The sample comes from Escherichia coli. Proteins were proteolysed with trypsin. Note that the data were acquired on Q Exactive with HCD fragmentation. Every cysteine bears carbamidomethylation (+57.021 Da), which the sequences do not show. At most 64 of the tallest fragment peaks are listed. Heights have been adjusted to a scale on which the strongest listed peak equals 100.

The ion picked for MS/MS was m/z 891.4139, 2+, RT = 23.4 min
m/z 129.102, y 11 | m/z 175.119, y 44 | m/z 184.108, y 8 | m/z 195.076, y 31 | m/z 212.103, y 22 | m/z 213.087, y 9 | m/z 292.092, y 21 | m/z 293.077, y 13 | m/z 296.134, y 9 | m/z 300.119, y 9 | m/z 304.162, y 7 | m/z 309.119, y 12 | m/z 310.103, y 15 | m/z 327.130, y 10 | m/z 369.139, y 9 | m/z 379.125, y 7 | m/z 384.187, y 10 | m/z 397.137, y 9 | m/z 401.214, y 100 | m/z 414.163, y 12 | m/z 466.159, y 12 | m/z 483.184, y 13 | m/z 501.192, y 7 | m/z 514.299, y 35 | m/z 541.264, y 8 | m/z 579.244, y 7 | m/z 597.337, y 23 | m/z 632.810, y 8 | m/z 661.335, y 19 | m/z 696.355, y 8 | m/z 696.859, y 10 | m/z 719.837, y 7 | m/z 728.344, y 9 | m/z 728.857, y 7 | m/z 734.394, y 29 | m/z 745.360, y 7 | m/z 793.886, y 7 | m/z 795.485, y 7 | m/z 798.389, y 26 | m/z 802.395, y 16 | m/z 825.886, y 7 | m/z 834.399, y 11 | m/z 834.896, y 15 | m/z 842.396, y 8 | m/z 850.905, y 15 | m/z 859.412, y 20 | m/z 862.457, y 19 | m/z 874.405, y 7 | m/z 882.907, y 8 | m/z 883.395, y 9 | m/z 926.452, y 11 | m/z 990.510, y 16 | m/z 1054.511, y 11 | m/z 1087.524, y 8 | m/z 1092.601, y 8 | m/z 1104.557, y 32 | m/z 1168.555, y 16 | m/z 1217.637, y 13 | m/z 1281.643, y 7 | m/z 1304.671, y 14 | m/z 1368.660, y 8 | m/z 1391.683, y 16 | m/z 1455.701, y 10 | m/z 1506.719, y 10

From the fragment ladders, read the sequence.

The neutral mass of the precursor (m/z 891.4139, 2+) is 1780.813 Da.

Reading from the C-terminal end, the y series starts at water plus a proton (19.018):
y1 175.119: +156.101 = R
y2 304.162: +129.043 = E
y3 401.214: +97.052 = P
y4 514.299: +113.085 = L/I
y5 661.335: +147.036 = M(+15.99)
y6 798.389: +137.054 = H
y7 926.452: +128.063 = Q
y8 1054.511: +128.059 = Q
y9 1168.555: +114.044 = N
y10 1281.643: +113.088 = L/I
y11 1368.660: +87.017 = S
y12 1455.701: +87.041 = S
Last y ion to whole peptide (MH+): 326.12 = perhaps Y + Y

b series, read from the N-terminus, beginning at a proton (1.007):
b2 212.103: +211.096 = a mass that would fit N + P
b3 327.130: +115.027 = D
b4 414.163: +87.033 = S
b5 501.192: +87.029 = S

These steps get as far as [211.096 Da]DSSLNQQHM(+15.99)LPER, leaving the gaps open. Each L may be isoleucine.

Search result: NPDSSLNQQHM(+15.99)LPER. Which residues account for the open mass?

- NP: calculated 211.096, observed 211.096
Its calculated mass is 1780.816 Da, and the precursor gives 1780.813.

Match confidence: high
Labelled peaks:
mz,ion
175.12,y1
304.16,y2
401.21,y3
514.30,y4
661.34,y5
798.39,y6
926.45,y7
1054.51,y8
1168.56,y9
1281.64,y10
1368.66,y11
1455.70,y12
834.40,y14²⁺
212.10,b2
327.13,b3
414.16,b4
501.19,b5
384.19,y3-NH3
597.34,y5-CH4SO
734.39,y6-CH4SO
862.46,y7-CH4SO
990.51,y8-CH4SO
1104.56,y9-CH4SO
1217.64,y10-CH4SO
632.81,y10-NH3²⁺
1304.67,y11-CH4SO
719.84,y12-NH3²⁺
802.40,y14-CH4SO²⁺
825.89,y14-NH3²⁺
195.08,b2-NH3
309.12,b3-H2O
310.10,b3-NH3
397.14,b4-NH3
483.18,b5-H2O
184.11,a2
859.41,prec-CH4SO²⁺
882.91,prec-NH3²⁺
213.09,internal PD
300.12,internal PDS
834.90,y14²⁺+i